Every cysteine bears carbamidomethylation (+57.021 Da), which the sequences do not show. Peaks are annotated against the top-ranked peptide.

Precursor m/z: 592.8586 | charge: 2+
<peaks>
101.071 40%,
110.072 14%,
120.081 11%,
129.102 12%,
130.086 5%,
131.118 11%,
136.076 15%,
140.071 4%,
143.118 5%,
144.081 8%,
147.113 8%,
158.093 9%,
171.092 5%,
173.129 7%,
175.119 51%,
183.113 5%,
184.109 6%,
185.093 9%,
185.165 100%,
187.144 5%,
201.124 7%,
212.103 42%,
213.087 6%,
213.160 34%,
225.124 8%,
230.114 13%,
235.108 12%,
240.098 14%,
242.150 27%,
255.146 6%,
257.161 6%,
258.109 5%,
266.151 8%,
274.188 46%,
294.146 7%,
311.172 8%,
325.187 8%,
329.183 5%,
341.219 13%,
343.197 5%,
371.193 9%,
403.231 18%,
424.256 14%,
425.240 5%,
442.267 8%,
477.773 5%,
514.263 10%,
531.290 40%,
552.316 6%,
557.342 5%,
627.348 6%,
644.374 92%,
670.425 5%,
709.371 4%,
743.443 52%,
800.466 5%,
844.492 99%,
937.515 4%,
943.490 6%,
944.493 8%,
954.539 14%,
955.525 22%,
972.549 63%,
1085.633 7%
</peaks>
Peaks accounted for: y1 175.119, y2 274.188, y3 403.231, y4 531.290, y5 644.374, y6 743.443, y7 844.492, y8 972.549, y9 1085.633, b2 213.160, b3 341.219, b4 442.267, y1-17 158.093, y2-17 257.161, y4-17 514.263, y5-17 627.348, y8-18 954.539, y8-17 955.525, y8-18^2 477.773, b4-18 424.256, b4-17 425.240, a2 185.165, internal-TV-28 173.129, internal-TV-18 183.113, internal-TV 201.124, internal-QT-18 212.103, internal-QT 230.114, internal-QE-18 240.098, internal-LQ 242.150, internal-QE 258.109, internal-QTV-18 311.172, internal-LQT-18 325.187, internal-QTV 329.183, internal-LQT 343.197, internal-LQE 371.193, immonium Q 101.071
Ranked matches:
* VLQTVLQEVR: firm
Calculated mass: 1183.6925 Da | Intensity explained: 81% | Backbone bonds with an ion: 9 of 9 | Taxon: Homo sapiens | Measured neutral mass: 1183.703 Da

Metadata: The sample derives from Homo sapiens. The sample: clinical group: histologically normal; time: adult; material: CD4+ T cells; extract: basic reversed-phase peptide fractionation; method: basic reversed-phase fractionation, LTQ Orbitrap Velos; fraction: 14. Precursor fragmentation: HCD.